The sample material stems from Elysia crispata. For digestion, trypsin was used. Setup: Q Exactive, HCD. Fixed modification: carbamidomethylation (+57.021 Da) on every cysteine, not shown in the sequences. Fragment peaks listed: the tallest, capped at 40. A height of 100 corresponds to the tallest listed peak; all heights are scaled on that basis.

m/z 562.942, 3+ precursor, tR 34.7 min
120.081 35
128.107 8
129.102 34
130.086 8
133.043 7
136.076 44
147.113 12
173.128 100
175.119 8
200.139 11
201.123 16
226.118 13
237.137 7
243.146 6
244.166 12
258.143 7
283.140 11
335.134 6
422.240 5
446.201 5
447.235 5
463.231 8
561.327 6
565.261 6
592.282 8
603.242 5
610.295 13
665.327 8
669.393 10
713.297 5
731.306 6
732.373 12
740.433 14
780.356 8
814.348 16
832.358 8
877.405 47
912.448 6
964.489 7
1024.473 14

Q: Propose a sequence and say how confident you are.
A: SIYGNKFPDENFQK (0.99)

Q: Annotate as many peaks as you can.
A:
147.113 → y1
422.240 → y3
665.327 → y5
780.356 → y6
877.405 → y7
1024.473 → y8
201.123 → b2
129.102 → y1-H2O
130.086 → y1-NH3
258.143 → y2-NH3
173.128 → a2
243.146 → int(NK)
335.134 → int(YGN)
447.235 → int(GNKF)
463.231 → int(YGNK)
603.242 → int(PDENF)
120.081 → imm. F
136.076 → imm. Y

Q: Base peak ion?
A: m/z 173.128, ion a2, the first 2 residues (SI), charge 1+, minus CO.

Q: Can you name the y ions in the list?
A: y1, y3, y5, y6, y7 and y8.

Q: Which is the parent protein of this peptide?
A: Peptidyl-prolyl cis-trans isomerase (RRG08_013707, A0AAE0YYD1), residues 113 to 126.

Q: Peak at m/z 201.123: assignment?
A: For m/z 201.123, the assignment is b2: the first 2 residues (SI), charge 1+.